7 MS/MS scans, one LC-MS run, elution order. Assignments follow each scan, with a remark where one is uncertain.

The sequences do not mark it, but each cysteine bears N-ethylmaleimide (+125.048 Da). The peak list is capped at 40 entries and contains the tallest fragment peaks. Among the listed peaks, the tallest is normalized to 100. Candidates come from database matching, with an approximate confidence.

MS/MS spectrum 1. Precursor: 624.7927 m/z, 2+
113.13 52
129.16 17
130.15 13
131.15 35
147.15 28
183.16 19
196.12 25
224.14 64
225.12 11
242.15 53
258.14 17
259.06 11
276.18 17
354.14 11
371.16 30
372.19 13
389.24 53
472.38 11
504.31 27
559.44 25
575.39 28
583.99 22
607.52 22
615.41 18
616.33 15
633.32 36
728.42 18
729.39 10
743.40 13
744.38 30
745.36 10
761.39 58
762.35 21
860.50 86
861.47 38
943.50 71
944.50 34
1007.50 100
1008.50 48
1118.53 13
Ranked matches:
1) [Acetyl]-AQM[Oxidation]VQEDLEK - probable
Monoisotopic mass: 1247.5704 Da; Matched intensity: 66%; Backbone bonds with an ion: 8 of 9; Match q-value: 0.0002; Order not fixed by the main ion series: A1-Q2
Interpreted peaks: 147.15 -> y1, 276.18 -> y2, 389.24 -> y3, 504.31 -> y4, 633.32 -> y5, 761.39 -> y6, 860.50 -> y7, 1007.50 -> y8, 242.15 -> b2, 745.36 -> b6, 129.16 -> y1-H2O, 258.14 -> y2-H2O, 743.40 -> y6-H2O, 744.38 -> y6-NH3, 1118.53 -> y9-NH3, 559.44 -> y9-H2O²⁺, 224.14 -> b2-H2O, 371.16 -> b3-H2O, 728.42 -> b6-NH3, 729.39 -> b6-NH3+i, 762.35 -> y6+i, 861.47 -> y7+i, 1008.50 -> y8+i

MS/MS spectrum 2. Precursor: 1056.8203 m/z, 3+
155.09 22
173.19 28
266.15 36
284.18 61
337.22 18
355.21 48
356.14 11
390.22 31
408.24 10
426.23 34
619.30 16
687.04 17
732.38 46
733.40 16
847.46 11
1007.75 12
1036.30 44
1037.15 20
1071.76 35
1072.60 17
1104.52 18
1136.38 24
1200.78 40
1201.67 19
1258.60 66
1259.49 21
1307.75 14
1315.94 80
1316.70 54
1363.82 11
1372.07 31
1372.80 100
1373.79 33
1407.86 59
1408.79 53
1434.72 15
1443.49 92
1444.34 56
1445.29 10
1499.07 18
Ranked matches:
1) [Acetyl]-LQAALDDEEAGGRPAMEPGNGSLDLGGDSAGR - uncertain
Interpreted peaks: 390.22 -> y4, 619.30 -> y7, 732.38 -> y8, 847.46 -> y9, 1104.52 -> y12, 1372.80 -> y15, 687.04 -> y15²⁺, 1007.75 -> y21²⁺, 1036.30 -> y22²⁺, 1071.76 -> y23²⁺, 1136.38 -> y24²⁺, 1200.78 -> y25²⁺, 1315.94 -> y27²⁺, 1372.07 -> y28²⁺, 1407.86 -> y29²⁺, 1443.49 -> y30²⁺, 284.18 -> b2, 355.21 -> b3, 426.23 -> b4, 266.15 -> b2-H2O, 337.22 -> b3-H2O, 408.24 -> b4-H2O, 356.14 -> b3+i, 1373.79 -> y15+i

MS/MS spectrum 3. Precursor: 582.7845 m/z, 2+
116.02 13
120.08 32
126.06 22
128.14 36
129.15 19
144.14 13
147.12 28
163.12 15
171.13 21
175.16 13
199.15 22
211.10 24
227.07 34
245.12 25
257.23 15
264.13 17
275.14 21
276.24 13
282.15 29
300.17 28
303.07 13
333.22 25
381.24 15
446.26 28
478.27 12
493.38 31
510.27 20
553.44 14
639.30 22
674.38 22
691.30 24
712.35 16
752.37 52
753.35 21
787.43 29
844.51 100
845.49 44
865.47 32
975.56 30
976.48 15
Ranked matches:
1) [Acetyl]-M[Oxidation]MGLEVLGEK - favoured
2) [Acetyl]-MM[Oxidation]GLEVLGEK - outside chance
Interpreted peaks (first sequence): 147.12 -> y1, 333.22 -> y3, 446.26 -> y4, 674.38 -> y6, 787.43 -> y7, 844.51 -> y8, 975.56 -> y9, 303.07 -> b2-H2O, 691.30 -> a6, 845.49 -> y8+i, 976.48 -> y9+i

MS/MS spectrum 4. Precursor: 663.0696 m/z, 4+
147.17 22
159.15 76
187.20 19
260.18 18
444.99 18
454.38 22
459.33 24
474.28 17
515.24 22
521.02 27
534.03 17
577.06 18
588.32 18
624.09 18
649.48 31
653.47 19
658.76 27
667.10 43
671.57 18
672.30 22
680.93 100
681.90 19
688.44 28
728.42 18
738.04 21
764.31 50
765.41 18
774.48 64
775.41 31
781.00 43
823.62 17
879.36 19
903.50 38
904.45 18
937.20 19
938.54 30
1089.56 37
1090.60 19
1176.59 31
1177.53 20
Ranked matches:
1) [Acetyl]-SRFTDDDKTDHLSWEWNLTIK - favoured
Interpreted peaks: 147.17 -> y1, 260.18 -> y2, 474.28 -> y4, 588.32 -> y5, 774.48 -> y6, 903.50 -> y7, 1089.56 -> y8, 1176.59 -> y9, 649.48 -> b5, 764.31 -> b6, 879.36 -> b7, 680.93 -> b11²⁺, 454.38 -> b11³⁺, 781.00 -> b13²⁺, 521.02 -> b13³⁺, 938.54 -> b15²⁺, 728.42 -> b12-H2O²⁺, 658.76 -> precursor-H2O⁴⁺, 159.15 -> immonium W, 765.41 -> b6+i, 775.41 -> y6+i, 904.45 -> y7+i, 1090.60 -> y8+i, 1177.53 -> y9+i

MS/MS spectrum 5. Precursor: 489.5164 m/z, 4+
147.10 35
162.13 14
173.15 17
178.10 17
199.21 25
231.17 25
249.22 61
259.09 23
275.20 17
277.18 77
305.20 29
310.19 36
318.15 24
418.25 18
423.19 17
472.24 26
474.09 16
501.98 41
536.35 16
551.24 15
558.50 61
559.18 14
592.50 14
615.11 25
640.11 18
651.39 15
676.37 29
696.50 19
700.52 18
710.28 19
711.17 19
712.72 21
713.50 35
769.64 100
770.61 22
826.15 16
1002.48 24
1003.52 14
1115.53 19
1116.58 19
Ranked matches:
1) [Acetyl]-VYLLYRPGHYDILYK - favoured
Interpreted peaks: 147.10 -> y1, 310.19 -> y2, 423.19 -> y3, 536.35 -> y4, 651.39 -> y5, 318.15 -> y7³⁺, 712.72 -> y11²⁺, 769.64 -> y12²⁺, 826.15 -> y13²⁺, 551.24 -> y13³⁺, 305.20 -> b2, 418.25 -> b3, 710.28 -> b11²⁺, 676.37 -> b5-H2O, 277.18 -> a2, 474.09 -> b11³⁺ or b7²⁺

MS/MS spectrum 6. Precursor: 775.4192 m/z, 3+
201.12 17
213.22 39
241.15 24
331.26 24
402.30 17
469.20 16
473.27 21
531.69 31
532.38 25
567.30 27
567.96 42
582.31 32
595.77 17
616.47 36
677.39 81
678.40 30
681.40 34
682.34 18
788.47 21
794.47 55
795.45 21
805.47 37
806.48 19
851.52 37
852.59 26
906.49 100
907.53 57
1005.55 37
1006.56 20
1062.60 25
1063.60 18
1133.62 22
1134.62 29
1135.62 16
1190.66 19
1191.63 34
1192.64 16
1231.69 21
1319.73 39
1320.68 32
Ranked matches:
1) [Acetyl]-VVGFHVLGPNAGEVTQGFAAALK - outside chance
Interpreted peaks: 331.26 -> y3, 402.30 -> y4, 473.27 -> y5, 677.39 -> y7, 805.47 -> y8, 906.49 -> y9, 1005.55 -> y10, 1134.62 -> y11, 567.96 -> y11²⁺, 1191.63 -> y12, 241.15 -> b2, 582.31 -> b5, 681.40 -> b6, 794.47 -> b7, 851.52 -> b8, 1062.60 -> b10, 531.69 -> b10²⁺, 1133.62 -> b11, 567.30 -> b11²⁺, 1190.66 -> b12, 595.77 -> b12²⁺, 1319.73 -> b13, 788.47 -> y8-NH3, 213.22 -> a2, 678.40 -> y7+i, 682.34 -> b6+i, 795.45 -> b7+i, 806.48 -> y8+i, 907.53 -> y9+i, 1006.56 -> y10+i, 1063.60 -> b10+i, 1135.62 -> y11+i, 1192.64 -> y12+i, 1320.68 -> b13+i

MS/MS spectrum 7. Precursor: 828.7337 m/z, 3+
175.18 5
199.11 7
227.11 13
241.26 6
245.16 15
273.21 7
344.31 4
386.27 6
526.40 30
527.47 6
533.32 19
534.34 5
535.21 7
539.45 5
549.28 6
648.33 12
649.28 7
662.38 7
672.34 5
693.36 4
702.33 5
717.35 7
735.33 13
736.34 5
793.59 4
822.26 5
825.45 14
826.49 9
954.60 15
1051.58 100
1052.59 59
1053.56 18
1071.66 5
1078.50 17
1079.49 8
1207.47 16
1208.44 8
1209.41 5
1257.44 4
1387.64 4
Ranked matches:
1) [Delta:H(2)C(2)]-VFIM[Oxidation]DSCDELIPEYLNFIR - probable
Monoisotopic mass: 2483.1753 Da; Matched intensity: 77%; Backbone bonds with an ion: 13 of 18; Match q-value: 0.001; Order not fixed by the main ion series: V1-F2, C7-D8, N16-I18
Interpreted peaks: 175.18 -> y1, 549.28 -> y4, 662.38 -> y5, 825.45 -> y6, 954.60 -> y7, 1051.58 -> y8, 526.40 -> y8²⁺, 273.21 -> b2, 386.27 -> b3, 533.32 -> b4, 648.33 -> b5, 735.33 -> b6, 1078.50 -> b8, 1207.47 -> b9, 245.16 -> a2, 534.34 -> b4+i, 649.28 -> b5+i, 736.34 -> b6+i, 826.49 -> y6+i, 1052.59 -> y8+i, 1079.49 -> b8+i, 1208.44 -> b9+i

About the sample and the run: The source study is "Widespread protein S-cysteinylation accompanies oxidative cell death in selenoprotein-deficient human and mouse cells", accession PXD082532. Species in the dataset: Homo sapiens and Mus musculus. The study asks whether disrupting selenocysteine metabolism upstream of GPX4 drives oxidative cell death, measuring protein S-cysteinylation. PSTK-knockout human HT-1080 cells and Txnrd1-knockout mouse Pfa1 cells were treated with or without buthionine sulfoximine to deplete glutathione, in the presence of liproxstatin-1, and cysteinylated, NEM-capped and unmodified cysteines were quantified in the same run. Protein digestion was performed with trypsin. Measured on Orbitrap Fusion Lumos (HCD). Fragment tolerance: 0.5 m/z.